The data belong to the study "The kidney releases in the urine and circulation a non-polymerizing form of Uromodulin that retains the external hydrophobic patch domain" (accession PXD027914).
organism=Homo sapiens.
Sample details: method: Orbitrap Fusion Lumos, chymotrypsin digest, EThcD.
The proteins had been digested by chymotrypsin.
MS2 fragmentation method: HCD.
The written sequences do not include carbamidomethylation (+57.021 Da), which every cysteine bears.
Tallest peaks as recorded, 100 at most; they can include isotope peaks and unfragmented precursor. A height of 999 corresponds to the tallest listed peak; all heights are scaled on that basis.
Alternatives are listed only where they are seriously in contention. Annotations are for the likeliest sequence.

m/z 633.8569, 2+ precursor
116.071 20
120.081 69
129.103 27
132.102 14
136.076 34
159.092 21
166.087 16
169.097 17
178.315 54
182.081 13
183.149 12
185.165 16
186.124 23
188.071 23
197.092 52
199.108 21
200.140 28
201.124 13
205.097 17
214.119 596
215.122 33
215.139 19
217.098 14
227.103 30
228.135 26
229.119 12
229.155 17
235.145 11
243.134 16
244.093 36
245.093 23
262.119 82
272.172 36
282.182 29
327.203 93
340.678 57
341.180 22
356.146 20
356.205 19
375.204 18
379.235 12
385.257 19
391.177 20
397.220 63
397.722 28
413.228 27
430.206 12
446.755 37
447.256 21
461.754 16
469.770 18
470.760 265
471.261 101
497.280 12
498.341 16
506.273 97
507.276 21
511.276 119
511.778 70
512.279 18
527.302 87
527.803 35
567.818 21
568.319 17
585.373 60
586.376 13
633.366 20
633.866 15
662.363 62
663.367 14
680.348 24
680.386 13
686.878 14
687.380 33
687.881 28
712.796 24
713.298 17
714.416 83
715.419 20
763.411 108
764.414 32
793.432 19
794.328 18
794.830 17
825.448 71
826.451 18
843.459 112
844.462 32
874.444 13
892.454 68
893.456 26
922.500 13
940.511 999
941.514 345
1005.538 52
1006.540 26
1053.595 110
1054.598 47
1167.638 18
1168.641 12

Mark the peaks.
* 116.07 = y1 +P
* 272.17 = y2 +R
* 385.26 = y3 +L
* 498.34 = y4 +L
* 585.37 = y5 +S
* 714.42 = y6 +E
* 843.46 = y7 +E
* 940.51 = y8 +P
* 470.76 = y8^2
* 1053.60 = y9 +L
* 527.30 = y9^2
* 1167.64 = y10 +N
* 214.12 = b2 +VN
* 327.20 = b3 +L
* 825.45 = y7-H2O
* 413.23 = y7-H2O^2
* 922.50 = y8-H2O
* 461.75 = y8-H2O^2
* 197.09 = b2-NH3
* 567.82 = b10-NH3^2
* 186.12 = a2
* 199.11 = internal PE-CO
* 200.14 = internal NL-CO
* 201.12 = internal SL
* 227.10 = internal PE
* 228.14 = internal NL
* 356.15 = internal PEE
* 215.12 = b2 iso1
* 471.26 = y8^2 iso1
* 527.80 = y9^2 iso1
* 568.32 = b10-NH3^2 iso1
* 586.38 = y5 iso1
* 715.42 = y6 iso1
* 826.45 = y7-H2O iso1
* 844.46 = y7 iso1
* 941.51 = y8 iso1
* 1054.60 = y9 iso1
* 1168.64 = y10 iso1

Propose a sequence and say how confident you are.
* VNLPEESLLRP (prob. 99%)

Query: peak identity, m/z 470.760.
You are looking at y8^2 at m/z 470.760, which corresponds to the last 8 residues (PEESLLRP), charge 2+.